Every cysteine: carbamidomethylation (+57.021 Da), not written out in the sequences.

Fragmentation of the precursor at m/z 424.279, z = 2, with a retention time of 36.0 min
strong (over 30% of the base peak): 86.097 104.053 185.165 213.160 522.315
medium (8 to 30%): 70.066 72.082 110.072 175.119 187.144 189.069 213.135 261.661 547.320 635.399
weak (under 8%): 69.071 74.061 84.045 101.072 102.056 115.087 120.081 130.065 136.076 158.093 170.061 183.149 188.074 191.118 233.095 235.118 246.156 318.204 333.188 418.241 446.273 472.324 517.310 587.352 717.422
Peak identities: {"175.119": "y1", "522.315": "y4", "261.661": "y4^2+", "635.399": "y5", "318.204": "y5^2+", "213.160": "b2", "158.093": "y1-NH3", "185.165": "a2", "235.118": "PH internal", "70.066": "imm P", "72.082": "imm V", "86.097": "imm L/I", "110.072": "imm H"}
What it could be:
1. LVLPHLR | very likely, 90%
Chemical formula: C40H70N12O8; Calculated monoisotopic mass: 846.5440 Da; Cleavages seen: 3 of 6; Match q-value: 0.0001; Protein match: Short-chain dehydrogenase/reductase SDR (FRAAL1958, Q0RPC5); Position in protein: 122-128; Protein's organism: Frankia alni
Looks chimeric with: MGLTLGTR [z=2] - b2 189.069, y3 333.188, y4 446.273, y5 547.320, y7 717.422

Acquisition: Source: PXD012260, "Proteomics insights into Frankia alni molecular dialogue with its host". The sample analysed here came from Frankia alni ACN14a. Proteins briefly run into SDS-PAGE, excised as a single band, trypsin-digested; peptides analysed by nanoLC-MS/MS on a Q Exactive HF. Conditions of this sample: strain: ACN14a. Enzymatic digestion was performed using trypsin.